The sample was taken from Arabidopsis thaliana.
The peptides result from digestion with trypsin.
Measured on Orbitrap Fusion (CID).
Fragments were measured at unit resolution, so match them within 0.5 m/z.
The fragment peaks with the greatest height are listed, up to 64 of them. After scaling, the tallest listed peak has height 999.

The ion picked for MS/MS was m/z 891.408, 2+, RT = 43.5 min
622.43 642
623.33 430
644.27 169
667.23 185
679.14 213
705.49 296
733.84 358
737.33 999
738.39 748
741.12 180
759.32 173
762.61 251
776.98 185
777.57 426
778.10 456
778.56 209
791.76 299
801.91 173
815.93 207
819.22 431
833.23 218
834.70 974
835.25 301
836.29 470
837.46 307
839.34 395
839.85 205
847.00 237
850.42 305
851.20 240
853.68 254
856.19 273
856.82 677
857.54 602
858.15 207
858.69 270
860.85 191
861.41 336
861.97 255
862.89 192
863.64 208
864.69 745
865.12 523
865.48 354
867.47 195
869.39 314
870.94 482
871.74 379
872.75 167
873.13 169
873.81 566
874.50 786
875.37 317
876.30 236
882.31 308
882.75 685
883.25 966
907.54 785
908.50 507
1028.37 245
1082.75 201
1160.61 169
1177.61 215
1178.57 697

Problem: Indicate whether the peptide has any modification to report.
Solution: No, none to report.

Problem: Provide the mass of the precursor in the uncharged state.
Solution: 1780.801 Da = 2 × (m/z − 1.00728).

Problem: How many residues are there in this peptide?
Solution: The peptide has 16 residues.

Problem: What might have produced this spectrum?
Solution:
1) ISDSSDGNVAVDFYHR | 99%

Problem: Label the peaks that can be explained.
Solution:
622.43 → y4+
644.27 → b7-H2O+
733.84 → y13++
737.33 → y5+
759.32 → b8-NH3+
836.29 → y6+
837.46 → y6+ isotope
882.75 → precursor-H2O++
907.54 → y7+
908.50 → y7+ isotope
1160.61 → b12+
1177.61 → y10+